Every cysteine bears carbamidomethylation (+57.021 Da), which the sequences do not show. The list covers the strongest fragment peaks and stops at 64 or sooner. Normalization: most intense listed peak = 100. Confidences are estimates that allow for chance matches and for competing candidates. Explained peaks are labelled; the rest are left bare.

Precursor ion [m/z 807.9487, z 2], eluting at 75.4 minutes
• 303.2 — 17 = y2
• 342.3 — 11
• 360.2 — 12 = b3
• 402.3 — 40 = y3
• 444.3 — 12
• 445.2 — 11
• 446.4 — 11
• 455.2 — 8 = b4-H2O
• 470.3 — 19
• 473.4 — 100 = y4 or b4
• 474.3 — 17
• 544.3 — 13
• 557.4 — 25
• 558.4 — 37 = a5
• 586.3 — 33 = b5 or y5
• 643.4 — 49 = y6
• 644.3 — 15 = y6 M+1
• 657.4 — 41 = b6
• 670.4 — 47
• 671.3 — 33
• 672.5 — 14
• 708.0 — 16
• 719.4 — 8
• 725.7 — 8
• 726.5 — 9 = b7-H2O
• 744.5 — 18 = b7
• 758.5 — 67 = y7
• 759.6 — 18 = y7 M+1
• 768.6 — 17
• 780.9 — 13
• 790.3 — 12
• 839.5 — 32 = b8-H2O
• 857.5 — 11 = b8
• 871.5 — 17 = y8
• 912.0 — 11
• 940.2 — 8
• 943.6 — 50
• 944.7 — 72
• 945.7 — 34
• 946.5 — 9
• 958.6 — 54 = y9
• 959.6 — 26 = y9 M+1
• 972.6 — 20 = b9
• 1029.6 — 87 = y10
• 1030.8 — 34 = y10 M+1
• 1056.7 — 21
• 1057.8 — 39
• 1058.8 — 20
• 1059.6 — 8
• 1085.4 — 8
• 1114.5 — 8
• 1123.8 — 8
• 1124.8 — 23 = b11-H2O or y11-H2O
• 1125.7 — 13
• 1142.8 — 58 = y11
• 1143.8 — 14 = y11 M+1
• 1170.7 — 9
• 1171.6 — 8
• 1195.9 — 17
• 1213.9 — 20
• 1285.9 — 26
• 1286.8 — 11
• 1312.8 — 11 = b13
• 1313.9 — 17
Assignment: MLDLIASIDGLAVQR
Match probability: 99%
Monoisotopic mass: 1613.8811 Da
Precursor error: +1.1 ppm
Backbone bonds with an ion: 9 of 14
Protein: NAD kinase (ppnK, U1F190)
Organism: Cutibacterium granulosum
Observed mass: 1613.883 Da
Residues whose order the peaks leave open: M1-D3, G10-A12, Q14-R15

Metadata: Sample from Cutibacterium granulosum DSM 20700. Enzyme used for proteolysis: trypsin. Acquisition: CID on Orbitrap Fusion Lumos. Fragment tolerance: 0.5 m/z.